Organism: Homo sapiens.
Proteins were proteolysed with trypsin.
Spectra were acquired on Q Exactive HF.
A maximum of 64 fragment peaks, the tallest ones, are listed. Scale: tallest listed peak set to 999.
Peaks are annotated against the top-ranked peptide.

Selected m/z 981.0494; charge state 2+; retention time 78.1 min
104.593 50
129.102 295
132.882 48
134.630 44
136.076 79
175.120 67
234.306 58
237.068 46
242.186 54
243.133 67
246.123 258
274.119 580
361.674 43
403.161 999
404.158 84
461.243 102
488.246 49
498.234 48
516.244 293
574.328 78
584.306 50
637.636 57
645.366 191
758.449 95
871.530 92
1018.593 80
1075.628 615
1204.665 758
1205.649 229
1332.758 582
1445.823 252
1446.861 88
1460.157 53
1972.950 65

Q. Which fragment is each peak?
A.
y1: 175.120
y4: 461.243
y5: 574.328
y6: 645.366
y7: 758.449
y8: 871.530
y9: 1018.593
y10: 1075.628
y11: 1204.665
y12: 1332.758
y13: 1445.823
b2: 274.119
b3: 403.161
b4: 516.244
b4-H2O: 498.234
a2: 246.123
a4: 488.246
int. LK: 242.186
int. EL: 243.133

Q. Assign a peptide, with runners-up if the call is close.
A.
1) SWELLKEGFLLALTQGR (99%)

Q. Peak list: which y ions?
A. y1, y4, y5, y6, y7, y8, y9, y10, y11, y12 and y13.

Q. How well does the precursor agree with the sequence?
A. The theoretical value, m/z 981.0464, yields a relative error of +3.1 ppm.